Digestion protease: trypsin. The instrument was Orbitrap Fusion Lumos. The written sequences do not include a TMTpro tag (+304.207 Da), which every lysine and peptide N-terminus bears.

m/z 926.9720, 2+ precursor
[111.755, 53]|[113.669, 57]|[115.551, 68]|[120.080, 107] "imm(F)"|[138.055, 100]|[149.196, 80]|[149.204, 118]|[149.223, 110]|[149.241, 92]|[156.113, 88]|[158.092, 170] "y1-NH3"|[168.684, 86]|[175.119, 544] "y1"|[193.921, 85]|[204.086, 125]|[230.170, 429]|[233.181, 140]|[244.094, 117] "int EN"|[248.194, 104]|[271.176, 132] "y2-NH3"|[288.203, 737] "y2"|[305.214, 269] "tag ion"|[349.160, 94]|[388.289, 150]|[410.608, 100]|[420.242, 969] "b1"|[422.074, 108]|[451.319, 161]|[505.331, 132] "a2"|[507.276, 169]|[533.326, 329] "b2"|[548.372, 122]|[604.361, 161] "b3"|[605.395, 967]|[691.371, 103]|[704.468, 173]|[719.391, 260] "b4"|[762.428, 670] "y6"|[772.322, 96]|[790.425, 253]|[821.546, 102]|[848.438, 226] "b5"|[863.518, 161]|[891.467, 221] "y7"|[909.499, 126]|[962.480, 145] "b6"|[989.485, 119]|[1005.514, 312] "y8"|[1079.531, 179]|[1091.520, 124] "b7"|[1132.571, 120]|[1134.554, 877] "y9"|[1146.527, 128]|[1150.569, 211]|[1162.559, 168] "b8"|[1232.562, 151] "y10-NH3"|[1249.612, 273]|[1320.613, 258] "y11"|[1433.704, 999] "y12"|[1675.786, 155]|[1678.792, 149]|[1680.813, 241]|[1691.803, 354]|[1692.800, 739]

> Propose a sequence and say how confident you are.
DIAN[Deamidated]ENEAQFQIR (99%)

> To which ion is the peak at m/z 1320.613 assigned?
m/z 1320.613: y11, the last 11 residues (ANENEAQFQIR), charge 1+.

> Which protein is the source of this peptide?
AP-1 complex subunit beta-1 (Ap1b1, O35643), residues 849 to 861.

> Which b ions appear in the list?
b1, b2, b3, b4, b5, b6, b7 and b8.

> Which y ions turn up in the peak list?
y1, y2, y6, y7, y8, y9, y11 and y12.